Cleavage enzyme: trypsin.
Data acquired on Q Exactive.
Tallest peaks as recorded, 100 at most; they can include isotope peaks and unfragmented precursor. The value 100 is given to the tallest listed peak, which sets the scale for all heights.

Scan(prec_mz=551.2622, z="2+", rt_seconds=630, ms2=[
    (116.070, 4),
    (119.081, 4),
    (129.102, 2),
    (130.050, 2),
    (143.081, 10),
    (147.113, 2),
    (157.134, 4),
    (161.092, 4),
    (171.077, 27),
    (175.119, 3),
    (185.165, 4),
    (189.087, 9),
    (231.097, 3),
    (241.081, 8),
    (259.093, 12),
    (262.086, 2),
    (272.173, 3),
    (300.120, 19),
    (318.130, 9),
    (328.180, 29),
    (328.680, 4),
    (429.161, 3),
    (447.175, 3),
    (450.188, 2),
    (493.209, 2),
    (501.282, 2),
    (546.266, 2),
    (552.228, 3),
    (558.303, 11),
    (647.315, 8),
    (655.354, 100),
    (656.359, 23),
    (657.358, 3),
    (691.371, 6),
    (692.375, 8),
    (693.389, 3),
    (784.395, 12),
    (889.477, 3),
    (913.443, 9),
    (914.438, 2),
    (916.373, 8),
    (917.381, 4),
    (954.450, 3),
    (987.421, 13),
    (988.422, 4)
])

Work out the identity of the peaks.
y1 175.119
y2 272.173
y5 501.282
y6 558.303
y7 655.354
y7²⁺ 328.180
y8 784.395
y9 913.443
b2 189.087
b3 318.130
b4 447.175
b2-H2O 171.077
b3-H2O 300.120
b4-H2O 429.161
a2 161.092
internal TE 231.097
internal EE-H2O 241.081
internal EE 259.093
y7²⁺ M+1 328.680
y7 M+1 656.359
y7 M+2 657.358

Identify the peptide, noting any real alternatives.
STEEPGGATPR
Probability correct: 99%

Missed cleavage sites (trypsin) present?
Zero missed sites.